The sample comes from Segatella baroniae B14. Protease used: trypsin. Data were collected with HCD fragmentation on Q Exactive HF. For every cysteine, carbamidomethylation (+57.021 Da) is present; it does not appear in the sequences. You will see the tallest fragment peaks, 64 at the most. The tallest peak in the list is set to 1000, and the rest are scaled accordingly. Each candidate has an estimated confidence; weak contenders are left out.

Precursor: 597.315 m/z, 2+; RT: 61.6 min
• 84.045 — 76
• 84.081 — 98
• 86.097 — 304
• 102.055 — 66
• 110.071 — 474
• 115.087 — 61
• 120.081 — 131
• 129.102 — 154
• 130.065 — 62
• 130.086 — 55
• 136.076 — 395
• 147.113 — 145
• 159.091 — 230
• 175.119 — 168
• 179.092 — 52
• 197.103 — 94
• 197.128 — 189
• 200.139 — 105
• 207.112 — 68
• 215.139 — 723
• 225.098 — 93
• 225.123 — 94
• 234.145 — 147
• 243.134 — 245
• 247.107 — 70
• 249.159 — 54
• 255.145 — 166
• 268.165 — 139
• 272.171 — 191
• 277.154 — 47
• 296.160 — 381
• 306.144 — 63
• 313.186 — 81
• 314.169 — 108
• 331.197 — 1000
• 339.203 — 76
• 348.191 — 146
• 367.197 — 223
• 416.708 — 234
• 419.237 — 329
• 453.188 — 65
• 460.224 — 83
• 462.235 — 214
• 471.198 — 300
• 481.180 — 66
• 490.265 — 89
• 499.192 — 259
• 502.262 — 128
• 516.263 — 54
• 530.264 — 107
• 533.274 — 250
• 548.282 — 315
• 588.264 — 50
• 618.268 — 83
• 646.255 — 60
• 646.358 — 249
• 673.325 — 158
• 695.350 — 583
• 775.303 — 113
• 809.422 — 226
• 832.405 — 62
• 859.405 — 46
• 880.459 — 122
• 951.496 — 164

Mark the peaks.
84.045,Imm-E-H2O
84.081,Imm-K-NH3
86.097,Imm-L/I
102.055,a(1)
129.102,y(1)-H2O
130.086,y(1)-NH3
136.076,Imm-Y
147.113,y(1)
215.139,a(2)
225.123,b(2)-H2O
234.145,y(2)
243.134,b(2)
249.159,internal-YL-CO
277.154,internal-YL
296.160,b(3)-H2O
306.144,internal-AAY
313.186,y(3)-H2O
314.169,b(3)
331.197,y(3)
348.191,internal-AYL
367.197,b(4)-H2O
462.235,y(4)
530.264,b(5)-H2O
533.274,y(5)
646.358,y(6)
809.422,y(7)
880.459,y(8)
951.496,y(9)

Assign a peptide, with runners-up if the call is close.
ELAAYLAMPSK
Confidence in the match: near certain, 99%

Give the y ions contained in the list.
y1, y2, y3, y4, y5, y6, y7, y8 and y9.

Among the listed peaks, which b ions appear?
b2 and b3.

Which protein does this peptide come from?
Biopolymer transport protein, ExbD/TolR family (PBR_1103, D8E013), residues 104 to 114.

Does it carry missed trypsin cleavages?
It has none.